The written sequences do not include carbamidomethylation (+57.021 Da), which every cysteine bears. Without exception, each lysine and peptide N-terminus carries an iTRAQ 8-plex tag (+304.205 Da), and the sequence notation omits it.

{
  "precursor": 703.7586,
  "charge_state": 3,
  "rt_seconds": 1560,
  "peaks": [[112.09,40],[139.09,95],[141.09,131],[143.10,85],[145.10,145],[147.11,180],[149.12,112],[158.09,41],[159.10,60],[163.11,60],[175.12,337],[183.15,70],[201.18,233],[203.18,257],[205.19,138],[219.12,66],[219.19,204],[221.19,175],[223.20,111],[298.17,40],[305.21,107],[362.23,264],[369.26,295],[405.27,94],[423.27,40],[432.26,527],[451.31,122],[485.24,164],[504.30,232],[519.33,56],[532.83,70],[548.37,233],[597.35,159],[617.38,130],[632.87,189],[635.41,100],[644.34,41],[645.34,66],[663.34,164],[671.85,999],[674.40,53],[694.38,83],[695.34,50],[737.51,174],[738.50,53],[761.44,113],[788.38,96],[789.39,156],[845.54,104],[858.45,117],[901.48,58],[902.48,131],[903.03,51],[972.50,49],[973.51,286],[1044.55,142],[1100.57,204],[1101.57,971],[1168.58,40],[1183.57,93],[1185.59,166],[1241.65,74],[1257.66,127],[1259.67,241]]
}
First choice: KPTEEAPISPK
Conf.: toss-up
Not ruled out: KPTEEAPLSPK (toss-up)
The I/L forms fit the peaks equally well.
Observed mass: 2108.254 Da
Ion assignments, assuming the first:
y1 +K	451.31
y2 +P	548.37
y3 +S	635.41
y5 +PI	845.54
y5^2+	423.27
b1 +K	737.51
b1^2+	369.26
b4^2+ +PTE	532.83
b5^2+ +E	597.35
b6^2+ +A	632.87
y3-H2O	617.38
tag ion	305.21

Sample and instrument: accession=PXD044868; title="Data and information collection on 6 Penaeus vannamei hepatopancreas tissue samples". The sample originates from Penaeus vannamei. Experimental condition: material: hepatopancreas; treatment: white spot syndrome virus infection; time: 12 h post infection. Peptides were generated by digestion with trypsin. The instrument was Q Exactive HF.